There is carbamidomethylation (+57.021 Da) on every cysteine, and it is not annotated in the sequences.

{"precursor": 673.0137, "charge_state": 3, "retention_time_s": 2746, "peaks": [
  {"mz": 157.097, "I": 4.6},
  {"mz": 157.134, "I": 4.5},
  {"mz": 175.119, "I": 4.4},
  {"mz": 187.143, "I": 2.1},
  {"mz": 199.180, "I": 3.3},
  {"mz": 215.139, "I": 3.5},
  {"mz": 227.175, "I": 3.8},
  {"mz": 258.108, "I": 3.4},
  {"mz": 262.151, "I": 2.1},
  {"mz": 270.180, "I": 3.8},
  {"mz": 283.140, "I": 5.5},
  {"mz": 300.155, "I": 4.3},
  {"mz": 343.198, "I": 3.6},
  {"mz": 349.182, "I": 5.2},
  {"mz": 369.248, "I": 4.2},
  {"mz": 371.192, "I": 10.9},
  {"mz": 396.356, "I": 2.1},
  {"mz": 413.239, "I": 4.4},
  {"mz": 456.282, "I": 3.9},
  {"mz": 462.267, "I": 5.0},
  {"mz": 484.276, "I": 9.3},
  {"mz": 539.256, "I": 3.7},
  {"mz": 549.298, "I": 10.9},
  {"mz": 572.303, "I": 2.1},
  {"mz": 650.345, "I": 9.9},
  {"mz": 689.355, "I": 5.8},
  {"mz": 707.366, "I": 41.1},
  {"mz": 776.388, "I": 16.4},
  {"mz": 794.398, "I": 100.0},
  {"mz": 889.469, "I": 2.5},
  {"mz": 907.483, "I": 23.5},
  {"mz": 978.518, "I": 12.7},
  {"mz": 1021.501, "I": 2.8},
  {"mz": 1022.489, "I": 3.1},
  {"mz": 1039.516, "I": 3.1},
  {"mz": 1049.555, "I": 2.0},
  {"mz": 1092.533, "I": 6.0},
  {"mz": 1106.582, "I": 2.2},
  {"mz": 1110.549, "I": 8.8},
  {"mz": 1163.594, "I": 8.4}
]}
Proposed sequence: GVLTNSPGQGGAAISGTSLSSR
Certainty: 99%
Mods: none
Elemental formula: C82H141N27O32
Calculated mass: 2016.0236 Da
Cleavages seen: 16 of 21
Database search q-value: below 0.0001
Source protein: Histone H2A (G4VN61)
Location: 121-142
Organism: Schistosoma mansoni
Marked peaks: 175.119 y1+ +R; 262.151 y2+ +S; 349.182 y3+ +S; 462.267 y4+ +L; 549.298 y5+ +S; 650.345 y6+ +T; 707.366 y7+ +G; 794.398 y8+ +S; 907.483 y9+ +I; 978.518 y10+ +A; 1049.555 y11+ +A; 1106.582 y12+ +G; 1163.594 y13+ +G; 157.097 b2+ +GV; 270.180 b3+ +L; 572.303 b6+ +TNS; 1039.516 b12+; 1110.549 b13+ +A; 689.355 y7-H2O+; 776.388 y8-H2O+; 889.469 y9-H2O+; 1021.501 b12-H2O+; 1022.489 b12-NH3+; 1092.533 b13-H2O+; 187.143 int(LT-CO); 215.139 int(LT); 283.140 int(PGQ); 343.198 int(AAIS)

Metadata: The sample was prepared from Schistosoma mansoni. The sample: material: esophageal fragment of adult worm; time: adult, 45 days after mouse infection. The protein sample was treated with trypsin for digestion. MS/MS acquired on Q Exactive HF.